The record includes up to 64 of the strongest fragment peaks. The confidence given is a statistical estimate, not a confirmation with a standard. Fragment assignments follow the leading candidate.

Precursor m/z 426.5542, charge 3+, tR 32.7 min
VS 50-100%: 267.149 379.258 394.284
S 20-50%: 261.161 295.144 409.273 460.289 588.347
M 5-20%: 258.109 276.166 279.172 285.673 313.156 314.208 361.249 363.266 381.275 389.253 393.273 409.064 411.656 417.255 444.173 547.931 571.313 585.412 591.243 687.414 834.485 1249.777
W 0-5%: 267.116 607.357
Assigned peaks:
276.166: y2
389.253: y3
460.289: y4
588.347: y5
687.414: y6
834.485: y7
258.109: b3
444.173: b5
591.243: b6
285.673: y5-H2O^2+
Candidate sequences:
* DAADAFVQALTR (0.99)
Elemental formula: C55H88N16O19
Monoisotopic mass: 1276.6412 Da
Mass error: -0.3 ppm
Protein's organism: Myxococcus xanthus
Precursor neutral mass: 1276.641 Da

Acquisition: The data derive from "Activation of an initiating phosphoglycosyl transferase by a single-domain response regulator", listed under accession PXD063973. The sample originates from Myxococcus xanthus DK 1622. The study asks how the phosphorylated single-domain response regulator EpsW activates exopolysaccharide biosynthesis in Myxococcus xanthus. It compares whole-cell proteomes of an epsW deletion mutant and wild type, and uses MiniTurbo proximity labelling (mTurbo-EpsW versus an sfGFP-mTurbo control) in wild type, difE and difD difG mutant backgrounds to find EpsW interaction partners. Sample details: strain: DK1622 background; material: cells. The protease used was trypsin. Spectra from Orbitrap Exploris 480, fragmentation method HCD.